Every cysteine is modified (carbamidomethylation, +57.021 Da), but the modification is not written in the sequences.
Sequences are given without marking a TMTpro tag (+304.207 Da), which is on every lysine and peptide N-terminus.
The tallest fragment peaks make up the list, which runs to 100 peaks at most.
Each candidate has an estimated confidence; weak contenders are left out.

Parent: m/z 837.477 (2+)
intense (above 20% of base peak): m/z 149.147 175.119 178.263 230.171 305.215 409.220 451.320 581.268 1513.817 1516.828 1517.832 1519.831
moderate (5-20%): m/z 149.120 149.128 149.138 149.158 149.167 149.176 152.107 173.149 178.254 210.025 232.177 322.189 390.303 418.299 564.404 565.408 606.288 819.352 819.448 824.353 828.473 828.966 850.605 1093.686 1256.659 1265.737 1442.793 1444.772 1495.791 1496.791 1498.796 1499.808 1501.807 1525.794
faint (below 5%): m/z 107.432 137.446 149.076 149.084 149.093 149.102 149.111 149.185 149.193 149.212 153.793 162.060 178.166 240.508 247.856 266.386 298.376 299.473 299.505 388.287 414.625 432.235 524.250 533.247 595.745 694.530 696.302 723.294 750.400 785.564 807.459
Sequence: LKQDGDSFR (confident, 99%)
Calculated mass: 1672.9394 Da
Cleavages seen: 8 of 8
Neutral mass: 1672.939 Da
Residues the ladder does not order: none
Annotation: y1 at 175.119 | whole tag at 305.215 | y2 at 322.189 | a1 at 390.303 | y3 at 409.220 | b1 at 418.299 | y4 at 524.250 | y5 at 581.268 | y6 at 696.302 | y7 at 824.353 | p-H2O^2 at 828.473 | p-NH3^2 at 828.966 | b2 at 850.605 | b4 at 1093.686 | y8 at 1256.659 | b6 at 1265.737

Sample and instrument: Organism(s): Mus musculus. The sample: material: heart. Proteolysis: trypsin. Mass spectrometer Orbitrap Fusion Lumos, fragmentation HCD.